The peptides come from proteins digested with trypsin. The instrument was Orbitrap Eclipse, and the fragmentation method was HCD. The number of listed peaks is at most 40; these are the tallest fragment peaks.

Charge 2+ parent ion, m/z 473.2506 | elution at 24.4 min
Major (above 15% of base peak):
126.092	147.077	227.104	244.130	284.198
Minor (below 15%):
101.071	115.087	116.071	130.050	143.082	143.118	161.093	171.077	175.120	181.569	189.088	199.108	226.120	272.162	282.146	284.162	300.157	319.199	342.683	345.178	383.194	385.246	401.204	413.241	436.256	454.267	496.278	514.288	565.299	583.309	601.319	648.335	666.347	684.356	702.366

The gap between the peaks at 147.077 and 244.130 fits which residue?
The gap is 97.053, which matches proline (P), residue mass 97.053.

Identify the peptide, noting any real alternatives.
* STLK(ac)ETPQ (99%)

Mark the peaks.
244.130 (y2), 126.092 (imm K(ac)-NH3), 147.077 (y1), 227.104 (y2-NH3), 284.198 (LK(ac) internal), 401.204 (K(ac)ET internal), 130.050 (y1-NH3), 300.157 (K(ac)E internal), 383.194 (K(ac)ET-H2O internal), 189.088 (b2), 345.178 (y3), 161.093 (a2), 284.162 (b3-H2O), 514.288 (TLK(ac)E internal), 413.241 (LK(ac)E internal), 684.356 (b6-H2O), 282.146 (K(ac)E-H2O internal), 199.108 (TP internal), 454.267 (b4-H2O), 601.319 (b5), 226.120 (y2-H2O), 171.077 (b2-H2O), 385.246 (TLK(ac) internal), 702.366 (b6), 272.162 (K(ac)E-CO internal), 143.118 (imm K(ac)), 342.683 (b6-H2O++), 583.309 (b5-H2O), 101.071 (imm Q)

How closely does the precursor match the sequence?
The m/z should be 473.2480 in theory, so the error is +5.5 ppm.

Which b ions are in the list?
b2, b5 and b6.